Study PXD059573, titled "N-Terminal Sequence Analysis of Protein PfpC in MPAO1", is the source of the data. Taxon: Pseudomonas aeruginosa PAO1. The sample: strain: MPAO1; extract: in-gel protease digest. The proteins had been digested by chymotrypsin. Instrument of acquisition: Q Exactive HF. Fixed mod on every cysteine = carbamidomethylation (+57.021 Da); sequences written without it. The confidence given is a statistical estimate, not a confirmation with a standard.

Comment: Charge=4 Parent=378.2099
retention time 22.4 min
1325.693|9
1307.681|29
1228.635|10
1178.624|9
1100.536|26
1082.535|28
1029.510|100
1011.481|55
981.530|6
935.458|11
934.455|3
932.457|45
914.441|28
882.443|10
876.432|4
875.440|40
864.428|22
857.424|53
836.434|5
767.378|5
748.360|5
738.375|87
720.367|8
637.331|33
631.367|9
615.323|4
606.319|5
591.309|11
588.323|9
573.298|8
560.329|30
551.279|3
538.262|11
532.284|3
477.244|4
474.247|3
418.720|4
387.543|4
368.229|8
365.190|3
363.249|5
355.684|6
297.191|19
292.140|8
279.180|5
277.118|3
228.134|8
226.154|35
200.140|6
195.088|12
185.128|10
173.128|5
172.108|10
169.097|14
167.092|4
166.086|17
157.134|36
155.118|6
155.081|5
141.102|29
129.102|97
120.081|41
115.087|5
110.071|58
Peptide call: IAPKAPGHTVRSEF [very high]
Modifications: none
Elemental formula: C68H108N20O19
Calculated monoisotopic mass: 1508.8100 Da
Matched intensity: 69%
Cleavages seen: 10 of 13
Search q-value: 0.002
Protein match: Ketol-acid reductoisomerase (NADP(+)) (ilvC, Q9HVA2)
Residues: 127-140
Species: Pseudomonas aeruginosa
Order taken from the database: I1-A2, R11-E13
Matched peaks: 1029.510 = y9, 738.375 = y6, 110.071 = immonium H, 857.424 = y7-H2O, 932.457 = y8, 120.081 = immonium F, 875.440 = y7, 157.134 = a2, 226.154 = internal PK, 637.331 = y5, 1307.681 = y12-H2O, 141.102 = internal AP-CO, 1082.535 = y10-H2O, 914.441 = y8-H2O, 1100.536 = y10, 297.191 = internal APK, 166.086 = y1, 169.097 = internal AP, 195.088 = internal GH, 538.262 = y4, 185.128 = b2, 1228.635 = y11, 588.323 = internal PKAPGH, 1325.693 = y12, 292.140 = internal PGH, 720.367 = y6-H2O, 368.229 = internal APKA, 200.140 = internal KA, 155.081 = internal PG, 167.092 = internal GH-CO, 277.118 = y2-H2O